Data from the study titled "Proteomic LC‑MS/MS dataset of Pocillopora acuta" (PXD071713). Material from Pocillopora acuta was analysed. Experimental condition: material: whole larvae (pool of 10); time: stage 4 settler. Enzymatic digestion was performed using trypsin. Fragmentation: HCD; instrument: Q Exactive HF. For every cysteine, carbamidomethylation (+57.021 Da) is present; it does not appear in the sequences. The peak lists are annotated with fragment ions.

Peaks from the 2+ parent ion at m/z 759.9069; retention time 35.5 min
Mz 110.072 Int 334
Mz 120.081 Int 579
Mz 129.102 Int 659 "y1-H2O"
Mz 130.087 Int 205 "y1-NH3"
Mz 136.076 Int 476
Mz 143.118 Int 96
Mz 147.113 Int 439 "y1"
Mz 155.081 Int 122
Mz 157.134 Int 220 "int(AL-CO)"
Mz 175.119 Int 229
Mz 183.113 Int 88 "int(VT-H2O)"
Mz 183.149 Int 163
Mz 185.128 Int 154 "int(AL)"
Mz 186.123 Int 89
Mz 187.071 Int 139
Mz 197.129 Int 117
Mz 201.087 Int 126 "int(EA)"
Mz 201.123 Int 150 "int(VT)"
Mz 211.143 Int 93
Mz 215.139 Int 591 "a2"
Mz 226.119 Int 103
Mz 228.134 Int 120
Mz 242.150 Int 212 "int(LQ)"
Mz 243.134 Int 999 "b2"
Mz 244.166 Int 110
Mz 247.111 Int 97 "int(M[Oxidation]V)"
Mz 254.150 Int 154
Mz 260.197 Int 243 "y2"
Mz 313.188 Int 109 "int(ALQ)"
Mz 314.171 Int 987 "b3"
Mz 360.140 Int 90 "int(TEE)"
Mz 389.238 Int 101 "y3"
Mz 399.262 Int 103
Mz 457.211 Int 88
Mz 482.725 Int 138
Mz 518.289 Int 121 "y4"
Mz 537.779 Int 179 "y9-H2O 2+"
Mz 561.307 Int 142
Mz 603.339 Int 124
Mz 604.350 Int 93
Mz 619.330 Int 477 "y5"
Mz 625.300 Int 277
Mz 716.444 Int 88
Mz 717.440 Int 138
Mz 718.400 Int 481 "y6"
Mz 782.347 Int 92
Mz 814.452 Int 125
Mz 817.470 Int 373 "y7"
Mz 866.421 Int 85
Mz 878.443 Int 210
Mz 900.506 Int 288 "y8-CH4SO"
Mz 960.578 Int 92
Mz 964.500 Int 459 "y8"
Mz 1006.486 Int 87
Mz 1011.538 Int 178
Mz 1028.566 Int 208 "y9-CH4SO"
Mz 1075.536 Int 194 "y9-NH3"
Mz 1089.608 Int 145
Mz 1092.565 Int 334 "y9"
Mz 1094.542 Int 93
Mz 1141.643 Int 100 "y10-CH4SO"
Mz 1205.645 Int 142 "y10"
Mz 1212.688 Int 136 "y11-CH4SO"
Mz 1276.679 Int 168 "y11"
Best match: IEALQM[Oxidation]VVTEEIK
Certainty: 99%
Modified residues: oxidation on M6; Precursor mass error: -1.2 ppm; Intensity explained: 64%; Backbone bonds with an ion: 11 of 12; Measured neutral mass: 1517.799 Da; Order not fixed by the main ion series: I1-E2